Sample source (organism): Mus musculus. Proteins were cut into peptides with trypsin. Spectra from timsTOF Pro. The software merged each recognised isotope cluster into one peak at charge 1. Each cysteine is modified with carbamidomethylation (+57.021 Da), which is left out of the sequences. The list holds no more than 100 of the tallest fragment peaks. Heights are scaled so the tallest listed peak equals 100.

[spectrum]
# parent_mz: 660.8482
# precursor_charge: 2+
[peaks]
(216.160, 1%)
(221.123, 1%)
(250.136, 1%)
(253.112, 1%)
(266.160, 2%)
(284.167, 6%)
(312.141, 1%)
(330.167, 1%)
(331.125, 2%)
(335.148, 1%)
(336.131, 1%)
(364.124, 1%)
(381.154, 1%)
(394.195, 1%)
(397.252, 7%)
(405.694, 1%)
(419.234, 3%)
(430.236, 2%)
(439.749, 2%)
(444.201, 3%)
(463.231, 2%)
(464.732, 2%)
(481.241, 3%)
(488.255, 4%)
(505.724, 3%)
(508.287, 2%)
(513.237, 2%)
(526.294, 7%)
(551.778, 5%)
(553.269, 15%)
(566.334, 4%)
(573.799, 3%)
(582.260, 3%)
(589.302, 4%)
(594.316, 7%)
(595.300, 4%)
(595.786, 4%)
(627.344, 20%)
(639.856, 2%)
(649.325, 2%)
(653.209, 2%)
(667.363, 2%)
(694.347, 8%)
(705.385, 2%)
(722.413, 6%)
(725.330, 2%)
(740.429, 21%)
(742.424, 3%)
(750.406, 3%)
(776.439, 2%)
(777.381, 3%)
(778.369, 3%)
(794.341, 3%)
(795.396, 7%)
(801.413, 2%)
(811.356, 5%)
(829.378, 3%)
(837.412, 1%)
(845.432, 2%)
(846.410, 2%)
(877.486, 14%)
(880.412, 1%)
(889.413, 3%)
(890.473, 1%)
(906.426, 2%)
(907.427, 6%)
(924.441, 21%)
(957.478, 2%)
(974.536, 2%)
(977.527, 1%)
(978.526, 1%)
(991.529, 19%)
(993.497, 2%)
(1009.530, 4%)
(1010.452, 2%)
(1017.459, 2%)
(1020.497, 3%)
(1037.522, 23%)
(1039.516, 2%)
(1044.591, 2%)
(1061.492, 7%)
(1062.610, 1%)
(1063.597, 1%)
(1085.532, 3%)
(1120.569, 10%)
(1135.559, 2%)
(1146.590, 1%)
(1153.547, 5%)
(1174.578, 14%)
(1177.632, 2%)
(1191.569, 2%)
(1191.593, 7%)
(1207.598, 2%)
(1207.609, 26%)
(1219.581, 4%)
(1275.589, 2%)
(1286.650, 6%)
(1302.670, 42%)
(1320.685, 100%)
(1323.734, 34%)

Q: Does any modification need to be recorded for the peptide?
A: None to report.

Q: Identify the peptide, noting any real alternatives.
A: LSENHLTELHK
Probability correct: 0.99
Next best: none found

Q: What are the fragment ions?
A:
- precursor, 1320.685
- y10, 1207.609
- b9, 1037.522
- b8, 924.441
- y6, 740.429
- y5, 627.344
- y8, 991.529
- b10, 1174.578
- y7, 877.486
- y9, 1120.569
- b6, 694.347
- y3, 397.252
- b7, 795.396
- y4, 526.294
- b8-NH3, 907.427
- y2, 284.167
- y6-H2O, 722.413
- y9-H2O++, 551.778
- a9, 1009.530
- y10-NH3++, 595.786
- y10-H2O++, 595.300
- b7-NH3, 778.369
- b9-NH3, 1020.497
- b7-H2O, 777.381
- int HLTE, 481.241
- b4, 444.201
- y2-H2O, 266.160
- b8-H2O, 906.426
- int SEN, 331.125
- y4-H2O, 508.287
- y7-H2O++, 430.236
- a10, 1146.590
- b3, 330.167